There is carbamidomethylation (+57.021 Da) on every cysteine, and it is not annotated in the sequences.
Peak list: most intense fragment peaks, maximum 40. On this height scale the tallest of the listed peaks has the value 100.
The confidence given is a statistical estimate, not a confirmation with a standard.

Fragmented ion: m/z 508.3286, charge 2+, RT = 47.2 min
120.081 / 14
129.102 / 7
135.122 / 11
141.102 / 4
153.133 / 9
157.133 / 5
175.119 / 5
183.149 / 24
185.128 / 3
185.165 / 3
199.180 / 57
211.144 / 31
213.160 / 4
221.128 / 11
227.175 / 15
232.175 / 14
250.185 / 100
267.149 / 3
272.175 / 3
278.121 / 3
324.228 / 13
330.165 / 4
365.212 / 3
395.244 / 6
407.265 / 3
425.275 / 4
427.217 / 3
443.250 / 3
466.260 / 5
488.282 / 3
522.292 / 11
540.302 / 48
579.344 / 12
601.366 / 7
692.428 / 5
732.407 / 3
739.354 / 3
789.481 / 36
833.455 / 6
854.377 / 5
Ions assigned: 153.133 -> y1, 250.185 -> y2, 365.212 -> y3, 466.260 -> y4, 579.344 -> y5, 692.428 -> y6, 789.481 -> y7, 395.244 -> y7^2, 227.175 -> b2, 324.228 -> b3, 135.122 -> y1-H2O, 232.175 -> y2-H2O, 199.180 -> a2, 183.149 -> IP-CO internal, 211.144 -> IP internal, 330.165 -> LTD internal, 425.275 -> PLLT internal, 427.217 -> LTDP internal, 443.250 -> LLTD internal, 540.302 -> PLLTD internal
Interpretation: IIPLLTDPK[Label:13C(6)]
How sure: high, 99%
Modified residues: a heavy SILAC label on K9
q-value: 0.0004
From protein: Epoxide hydrolase 1 (Ephx1, Q9D379)
Location: 160-168
Species: Mus musculus
Measured neutral mass: 1014.643 Da
Stretches of unproven order: none

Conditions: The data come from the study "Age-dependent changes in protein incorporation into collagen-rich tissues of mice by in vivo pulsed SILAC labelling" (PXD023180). The sample was taken from Mus musculus. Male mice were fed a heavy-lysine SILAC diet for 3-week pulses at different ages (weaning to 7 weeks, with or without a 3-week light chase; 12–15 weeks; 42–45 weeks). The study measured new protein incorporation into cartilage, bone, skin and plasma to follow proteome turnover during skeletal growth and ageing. The digestion used trypsin. Fragmentation = HCD.